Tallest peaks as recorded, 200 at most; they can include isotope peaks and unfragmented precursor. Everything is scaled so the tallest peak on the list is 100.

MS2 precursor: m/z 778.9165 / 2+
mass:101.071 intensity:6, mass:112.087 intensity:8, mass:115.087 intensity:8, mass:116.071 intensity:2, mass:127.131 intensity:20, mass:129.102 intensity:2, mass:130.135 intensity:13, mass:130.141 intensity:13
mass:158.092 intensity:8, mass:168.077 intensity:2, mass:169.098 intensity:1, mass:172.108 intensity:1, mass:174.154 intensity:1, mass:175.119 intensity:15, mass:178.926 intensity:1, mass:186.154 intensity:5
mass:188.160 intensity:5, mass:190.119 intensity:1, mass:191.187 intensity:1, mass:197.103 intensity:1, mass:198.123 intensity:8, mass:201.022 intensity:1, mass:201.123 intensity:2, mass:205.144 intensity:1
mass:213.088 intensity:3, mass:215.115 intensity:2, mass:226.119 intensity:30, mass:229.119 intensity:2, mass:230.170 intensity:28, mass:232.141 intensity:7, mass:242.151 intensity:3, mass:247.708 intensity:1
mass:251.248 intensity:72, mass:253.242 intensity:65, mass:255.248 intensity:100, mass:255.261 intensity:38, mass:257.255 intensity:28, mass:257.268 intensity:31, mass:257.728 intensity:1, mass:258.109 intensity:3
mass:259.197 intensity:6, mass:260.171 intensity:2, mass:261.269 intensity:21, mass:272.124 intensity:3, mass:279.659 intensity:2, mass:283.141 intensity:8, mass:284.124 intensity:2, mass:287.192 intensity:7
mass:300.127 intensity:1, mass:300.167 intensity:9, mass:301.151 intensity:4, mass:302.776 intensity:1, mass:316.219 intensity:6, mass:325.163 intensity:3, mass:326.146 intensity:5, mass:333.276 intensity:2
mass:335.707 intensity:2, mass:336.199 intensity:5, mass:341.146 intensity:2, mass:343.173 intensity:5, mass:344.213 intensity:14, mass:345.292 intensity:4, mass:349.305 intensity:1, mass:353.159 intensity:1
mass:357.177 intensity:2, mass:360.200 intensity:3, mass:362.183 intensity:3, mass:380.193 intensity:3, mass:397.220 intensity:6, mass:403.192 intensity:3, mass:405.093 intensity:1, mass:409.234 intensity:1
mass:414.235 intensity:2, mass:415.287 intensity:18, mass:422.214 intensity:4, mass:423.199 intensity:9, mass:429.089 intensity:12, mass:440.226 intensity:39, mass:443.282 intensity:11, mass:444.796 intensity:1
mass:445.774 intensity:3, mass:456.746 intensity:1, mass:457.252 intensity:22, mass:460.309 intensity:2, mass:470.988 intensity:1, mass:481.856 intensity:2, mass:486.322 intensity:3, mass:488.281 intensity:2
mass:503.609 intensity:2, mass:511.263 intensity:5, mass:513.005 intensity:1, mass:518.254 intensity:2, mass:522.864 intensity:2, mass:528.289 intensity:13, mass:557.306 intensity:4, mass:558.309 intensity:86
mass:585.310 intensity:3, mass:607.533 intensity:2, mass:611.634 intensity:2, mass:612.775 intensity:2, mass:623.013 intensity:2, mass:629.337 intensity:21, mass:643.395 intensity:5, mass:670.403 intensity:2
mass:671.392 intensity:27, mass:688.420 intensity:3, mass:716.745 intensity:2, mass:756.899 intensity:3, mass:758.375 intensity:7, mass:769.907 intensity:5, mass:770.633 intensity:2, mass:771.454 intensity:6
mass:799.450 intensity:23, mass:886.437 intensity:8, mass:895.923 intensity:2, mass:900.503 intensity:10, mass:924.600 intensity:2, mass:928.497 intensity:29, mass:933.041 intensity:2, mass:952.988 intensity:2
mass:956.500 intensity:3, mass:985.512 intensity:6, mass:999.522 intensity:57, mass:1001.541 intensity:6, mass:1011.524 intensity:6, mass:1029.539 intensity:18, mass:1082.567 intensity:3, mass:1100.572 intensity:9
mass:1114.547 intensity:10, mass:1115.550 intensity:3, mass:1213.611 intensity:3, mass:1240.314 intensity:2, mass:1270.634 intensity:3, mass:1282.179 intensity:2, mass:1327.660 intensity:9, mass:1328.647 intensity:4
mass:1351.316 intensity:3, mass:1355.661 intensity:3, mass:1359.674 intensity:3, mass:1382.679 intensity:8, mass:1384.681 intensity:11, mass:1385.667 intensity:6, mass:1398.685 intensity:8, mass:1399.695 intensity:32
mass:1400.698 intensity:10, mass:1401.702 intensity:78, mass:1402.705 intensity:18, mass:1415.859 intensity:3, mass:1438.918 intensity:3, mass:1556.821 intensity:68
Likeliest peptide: (tmt)-GGVDLQETAPQGR 99%
Share of listed intensity explained: 47% | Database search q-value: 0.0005 | Protein's organism: Cyprinodon variegatus | Measured neutral mass: 1555.818 Da | Residues whose order the peaks leave open: none
Ion assignments: 101.071 Imm-Q, 112.087 Imm-R-NH3, 127.131 reporter ion, 130.135 reporter ion, 130.141 reporter ion, 158.092 y(1)-NH3, 175.119 y(1), 215.115 y(2)-NH3, 230.170 tag ion, 232.141 y(2), 259.197 a(1), 272.124 int(GVD), 283.141 int(PQG), 287.192 b(1), 316.219 a(2), 343.173 y(3)-NH3, 344.213 b(2), 357.177 int(DLQ), 360.200 y(3), 415.287 a(3), 440.226 y(4)-NH3, 443.282 b(3), 457.252 y(4), 511.263 y(5)-NH3, 528.289 y(5), 558.309 b(4), 629.337 y(6), 643.395 a(5), 671.392 b(5), 758.375 y(7), 769.907 precursor-H2O^2, 771.454 a(6), 799.450 b(6), 886.437 y(8), 900.503 a(7), 928.497 b(7), 999.522 y(9), 1001.541 a(8), 1011.524 b(8)-H2O, 1029.539 b(8), 1082.567 b(9)-H2O, 1100.572 b(9), 1114.547 y(10), 1115.550 y(10) isotope, 1213.611 y(11), 1270.634 y(12), 1556.821 precursor

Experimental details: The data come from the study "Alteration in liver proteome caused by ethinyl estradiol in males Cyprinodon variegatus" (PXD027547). Species: Cyprinodon variegatus. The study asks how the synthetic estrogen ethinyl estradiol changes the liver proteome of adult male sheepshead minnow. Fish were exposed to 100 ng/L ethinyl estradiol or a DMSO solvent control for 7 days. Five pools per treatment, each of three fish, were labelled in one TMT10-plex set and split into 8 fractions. Experimental condition: run type: fraction series; material: liver; sex: male; TMT mix: 5 ethinyl estradiol 100 ng/L pools and 5 solvent control (DMSO) pools; time: 7 days exposure. Protein cleavage by trypsin. Recorded on LTQ Orbitrap Elite.